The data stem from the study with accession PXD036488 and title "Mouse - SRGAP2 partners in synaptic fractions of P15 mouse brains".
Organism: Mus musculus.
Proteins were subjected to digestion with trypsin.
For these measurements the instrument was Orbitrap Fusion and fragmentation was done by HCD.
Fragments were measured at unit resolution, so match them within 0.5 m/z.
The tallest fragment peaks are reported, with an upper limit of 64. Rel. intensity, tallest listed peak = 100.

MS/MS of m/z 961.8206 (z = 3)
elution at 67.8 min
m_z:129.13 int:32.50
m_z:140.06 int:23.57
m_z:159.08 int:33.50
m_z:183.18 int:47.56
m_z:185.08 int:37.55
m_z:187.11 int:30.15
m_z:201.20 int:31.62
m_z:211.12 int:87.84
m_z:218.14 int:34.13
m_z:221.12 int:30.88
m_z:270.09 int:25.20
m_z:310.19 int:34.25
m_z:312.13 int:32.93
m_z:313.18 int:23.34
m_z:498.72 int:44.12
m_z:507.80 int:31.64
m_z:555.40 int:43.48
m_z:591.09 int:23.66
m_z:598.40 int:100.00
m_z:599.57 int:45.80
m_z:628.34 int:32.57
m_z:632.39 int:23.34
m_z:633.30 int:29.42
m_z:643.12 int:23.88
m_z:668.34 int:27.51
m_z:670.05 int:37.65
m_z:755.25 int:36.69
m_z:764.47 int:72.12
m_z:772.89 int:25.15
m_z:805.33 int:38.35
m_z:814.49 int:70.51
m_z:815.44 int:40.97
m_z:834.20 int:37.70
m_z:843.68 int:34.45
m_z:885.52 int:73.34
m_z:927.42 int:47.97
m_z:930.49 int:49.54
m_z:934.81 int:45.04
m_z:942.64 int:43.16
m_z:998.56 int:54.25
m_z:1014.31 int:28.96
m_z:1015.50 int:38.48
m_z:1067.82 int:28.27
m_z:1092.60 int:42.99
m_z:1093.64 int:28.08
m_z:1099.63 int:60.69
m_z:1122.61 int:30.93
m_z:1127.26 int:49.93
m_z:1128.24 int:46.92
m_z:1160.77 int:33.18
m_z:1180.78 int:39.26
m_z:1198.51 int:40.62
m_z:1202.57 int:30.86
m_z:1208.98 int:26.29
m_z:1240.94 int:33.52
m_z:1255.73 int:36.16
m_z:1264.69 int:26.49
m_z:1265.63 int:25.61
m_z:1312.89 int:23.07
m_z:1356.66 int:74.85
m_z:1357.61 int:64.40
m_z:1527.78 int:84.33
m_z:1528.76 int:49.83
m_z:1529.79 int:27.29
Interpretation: M(+15.99)GPPGRESVSLAGTPSDETLATDPLGLAK (90%)
Modifications: oxidation on M1
Molecular formula: C122H203N33O45S
Monoisotopic mass: 2882.4332 Da
Mass error: +2.4 ppm
Explained intensity: 41%
Bonds covered: 11 of 28
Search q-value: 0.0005
Taxon: Mus musculus
Neutral mass: 2882.440 Da
Stretches of unproven order: M1-V9, L11-A12, P15-E18, T22-D23, P24-L27, A28-K29
Peak labels:
m_z:129.13 int:32.50 annotation:y1-H2O
m_z:140.06 int:23.57 annotation:unknown
m_z:159.08 int:33.50 annotation:unknown
m_z:183.18 int:47.56 annotation:unknown
m_z:185.08 int:37.55 annotation:unknown
m_z:187.11 int:30.15 annotation:unknown
m_z:201.20 int:31.62 annotation:unknown
m_z:211.12 int:87.84 annotation:unknown
m_z:218.14 int:34.13 annotation:y2
m_z:221.12 int:30.88 annotation:unknown
m_z:270.09 int:25.20 annotation:unknown
m_z:310.19 int:34.25 annotation:unknown
m_z:312.13 int:32.93 annotation:unknown
m_z:313.18 int:23.34 annotation:unknown
m_z:498.72 int:44.12 annotation:unknown
m_z:507.80 int:31.64 annotation:b10(2+)
m_z:555.40 int:43.48 annotation:unknown
m_z:591.09 int:23.66 annotation:unknown
m_z:598.40 int:100.00 annotation:y6
m_z:599.57 int:45.80 annotation:y6+i
m_z:628.34 int:32.57 annotation:b13(2+)
m_z:632.39 int:23.34 annotation:unknown
m_z:633.30 int:29.42 annotation:unknown
m_z:643.12 int:23.88 annotation:unknown
m_z:668.34 int:27.51 annotation:unknown
m_z:670.05 int:37.65 annotation:unknown
m_z:755.25 int:36.69 annotation:unknown
m_z:764.47 int:72.12 annotation:y15(2+)
m_z:772.89 int:25.15 annotation:unknown
m_z:805.33 int:38.35 annotation:unknown
m_z:814.49 int:70.51 annotation:y8
m_z:815.44 int:40.97 annotation:y8+i
m_z:834.20 int:37.70 annotation:unknown
m_z:843.68 int:34.45 annotation:y17(2+)
m_z:885.52 int:73.34 annotation:y9
m_z:927.42 int:47.97 annotation:b9
m_z:930.49 int:49.54 annotation:unknown
m_z:934.81 int:45.04 annotation:unknown
m_z:942.64 int:43.16 annotation:unknown
m_z:998.56 int:54.25 annotation:y10
m_z:1014.31 int:28.96 annotation:unknown
m_z:1015.50 int:38.48 annotation:unknown
m_z:1067.82 int:28.27 annotation:unknown
m_z:1092.60 int:42.99 annotation:unknown
m_z:1093.64 int:28.08 annotation:unknown
m_z:1099.63 int:60.69 annotation:y11
m_z:1122.61 int:30.93 annotation:unknown
m_z:1127.26 int:49.93 annotation:unknown
m_z:1128.24 int:46.92 annotation:unknown
m_z:1160.77 int:33.18 annotation:unknown
m_z:1180.78 int:39.26 annotation:unknown
m_z:1198.51 int:40.62 annotation:b12
m_z:1202.57 int:30.86 annotation:unknown
m_z:1208.98 int:26.29 annotation:unknown
m_z:1240.94 int:33.52 annotation:unknown
m_z:1255.73 int:36.16 annotation:b13
m_z:1264.69 int:26.49 annotation:unknown
m_z:1265.63 int:25.61 annotation:unknown
m_z:1312.89 int:23.07 annotation:unknown
m_z:1356.66 int:74.85 annotation:b14
m_z:1357.61 int:64.40 annotation:b14+i
m_z:1527.78 int:84.33 annotation:y15
m_z:1528.76 int:49.83 annotation:y15+i
m_z:1529.79 int:27.29 annotation:unknown